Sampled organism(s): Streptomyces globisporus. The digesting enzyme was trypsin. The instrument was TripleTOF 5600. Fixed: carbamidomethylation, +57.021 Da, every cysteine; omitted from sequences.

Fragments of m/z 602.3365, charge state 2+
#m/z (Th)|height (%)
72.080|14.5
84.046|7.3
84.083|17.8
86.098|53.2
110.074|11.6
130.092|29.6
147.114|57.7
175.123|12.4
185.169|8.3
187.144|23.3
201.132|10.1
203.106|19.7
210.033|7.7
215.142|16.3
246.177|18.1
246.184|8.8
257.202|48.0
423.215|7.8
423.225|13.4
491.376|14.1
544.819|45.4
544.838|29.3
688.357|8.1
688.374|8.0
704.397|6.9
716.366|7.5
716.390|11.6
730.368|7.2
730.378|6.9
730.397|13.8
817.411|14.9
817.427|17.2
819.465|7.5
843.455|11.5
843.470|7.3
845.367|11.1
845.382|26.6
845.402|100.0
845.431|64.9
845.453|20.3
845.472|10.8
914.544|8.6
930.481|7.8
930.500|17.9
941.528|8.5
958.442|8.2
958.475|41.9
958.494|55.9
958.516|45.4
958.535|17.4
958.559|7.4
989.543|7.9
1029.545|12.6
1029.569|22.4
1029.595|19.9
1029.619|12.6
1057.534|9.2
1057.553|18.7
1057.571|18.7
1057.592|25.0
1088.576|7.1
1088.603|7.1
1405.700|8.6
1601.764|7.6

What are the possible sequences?
DLRAPYELVK
Match probability: 99%

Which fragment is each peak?
b7 at 845.402 | y1 at 147.114 | b8 at 958.494 | Imm-L/I at 86.098 | y9^2 at 544.819 | a9 at 1029.569 | b9 at 1057.571 | y8-17 at 958.535 | a7 at 817.427 | Imm-V at 72.080 | y2 at 246.184 | b7^2 at 423.215 | b6 at 716.366 | y7 at 819.465 | Imm-E-18 at 84.046